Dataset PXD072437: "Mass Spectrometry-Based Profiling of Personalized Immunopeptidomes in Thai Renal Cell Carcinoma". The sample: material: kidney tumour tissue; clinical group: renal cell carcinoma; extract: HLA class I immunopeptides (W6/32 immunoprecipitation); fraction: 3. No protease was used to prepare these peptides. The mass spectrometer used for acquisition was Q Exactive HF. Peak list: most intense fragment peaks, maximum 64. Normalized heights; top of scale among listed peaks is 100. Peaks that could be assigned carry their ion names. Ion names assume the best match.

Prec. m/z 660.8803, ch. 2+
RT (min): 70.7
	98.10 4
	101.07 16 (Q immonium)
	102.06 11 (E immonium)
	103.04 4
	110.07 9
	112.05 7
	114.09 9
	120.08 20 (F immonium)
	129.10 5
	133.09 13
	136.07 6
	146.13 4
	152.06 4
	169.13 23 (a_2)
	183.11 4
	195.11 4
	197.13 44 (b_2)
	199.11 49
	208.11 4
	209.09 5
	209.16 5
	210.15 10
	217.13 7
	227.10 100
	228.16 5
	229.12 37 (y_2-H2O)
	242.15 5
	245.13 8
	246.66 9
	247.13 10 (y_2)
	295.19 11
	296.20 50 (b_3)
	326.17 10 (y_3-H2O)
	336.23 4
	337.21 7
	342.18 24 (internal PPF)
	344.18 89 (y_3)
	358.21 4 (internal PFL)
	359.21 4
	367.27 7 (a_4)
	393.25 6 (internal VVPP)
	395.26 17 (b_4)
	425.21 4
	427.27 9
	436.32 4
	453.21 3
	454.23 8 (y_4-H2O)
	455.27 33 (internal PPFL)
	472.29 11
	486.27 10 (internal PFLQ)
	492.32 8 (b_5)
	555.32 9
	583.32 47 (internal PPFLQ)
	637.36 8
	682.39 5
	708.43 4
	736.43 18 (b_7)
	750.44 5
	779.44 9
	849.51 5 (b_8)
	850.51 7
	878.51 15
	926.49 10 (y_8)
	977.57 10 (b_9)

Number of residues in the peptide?
12 amino acid residues.

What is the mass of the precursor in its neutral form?
Multiplying (m/z − 1.00728) by 2 gives a neutral mass of 1319.746 Da.

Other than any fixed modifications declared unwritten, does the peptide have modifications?
No, there is none to report.

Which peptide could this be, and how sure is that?
PVVVPPFLQPEV (very strong, 99%)

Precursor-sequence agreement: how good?
The calculated m/z comes out at 660.8817, for an error of -2.2 ppm.

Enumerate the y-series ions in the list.
y2, y3 and y8.

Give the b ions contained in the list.
b2, b3, b4, b5, b7, b8 and b9.